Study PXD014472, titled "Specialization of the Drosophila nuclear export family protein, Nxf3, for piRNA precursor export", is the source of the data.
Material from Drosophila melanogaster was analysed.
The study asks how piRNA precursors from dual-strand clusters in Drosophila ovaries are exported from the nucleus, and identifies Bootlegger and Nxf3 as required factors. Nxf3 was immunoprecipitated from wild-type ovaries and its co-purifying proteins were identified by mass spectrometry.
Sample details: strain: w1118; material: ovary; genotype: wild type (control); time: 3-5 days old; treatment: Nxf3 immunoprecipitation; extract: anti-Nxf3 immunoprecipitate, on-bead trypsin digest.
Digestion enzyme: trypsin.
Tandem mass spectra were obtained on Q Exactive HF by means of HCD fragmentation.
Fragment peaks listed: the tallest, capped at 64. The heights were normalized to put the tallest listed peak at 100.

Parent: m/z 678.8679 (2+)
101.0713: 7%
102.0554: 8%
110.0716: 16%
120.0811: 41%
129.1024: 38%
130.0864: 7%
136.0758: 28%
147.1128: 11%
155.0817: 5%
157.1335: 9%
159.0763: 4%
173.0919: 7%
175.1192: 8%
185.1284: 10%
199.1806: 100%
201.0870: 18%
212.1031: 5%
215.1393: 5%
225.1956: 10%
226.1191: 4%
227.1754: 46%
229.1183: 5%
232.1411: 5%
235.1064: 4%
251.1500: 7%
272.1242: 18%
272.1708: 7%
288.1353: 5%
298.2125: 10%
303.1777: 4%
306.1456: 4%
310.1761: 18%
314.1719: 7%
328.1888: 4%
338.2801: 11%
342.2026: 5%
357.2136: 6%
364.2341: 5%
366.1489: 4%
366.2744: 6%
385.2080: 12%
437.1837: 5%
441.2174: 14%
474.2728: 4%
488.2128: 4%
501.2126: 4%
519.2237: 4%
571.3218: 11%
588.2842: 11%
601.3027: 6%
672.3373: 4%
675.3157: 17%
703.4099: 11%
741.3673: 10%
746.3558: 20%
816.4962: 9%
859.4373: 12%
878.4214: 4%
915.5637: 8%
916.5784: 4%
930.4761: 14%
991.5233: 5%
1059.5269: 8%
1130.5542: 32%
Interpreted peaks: 147.1128: y_1, 310.1761: y_2, 441.2174: y_3, 588.2842: y_4, 675.3157: y_5, 746.3558: y_6, 859.4373: y_7, 930.4761: y_8, 1059.5269: y_9, 1130.5542: y_10, 227.1754: b_2, 298.2125: b_3, 129.1024: y_1-18, 130.0864: y_1-17, 199.1806: a_2, 157.1335: internal-IA-28, 159.0763: internal-AS, 173.0919: internal-AE-28, 185.1284: internal-IA, 201.0870: internal-AE, 235.1064: internal-SF, 272.1242: internal-AEA, 288.1353: internal-ASF-18, 306.1456: internal-ASF, 314.1719: internal-IAE, 366.1489: internal-SFM, 385.2080: internal-IAEA, 437.1837: internal-ASFM, 102.0554: immonium E, 120.0811: immonium F, 136.0758: immonium Y
Rank 1: IIAEALASFMYK - 0.99
Mods: none
Formula: C64H101N13O17S
Error: +3.9 ppm
Matched intensity: 72%
Cleavages seen: 10 of 11
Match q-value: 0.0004
Measured neutral mass: 1355.721 Da
Order taken from the database: none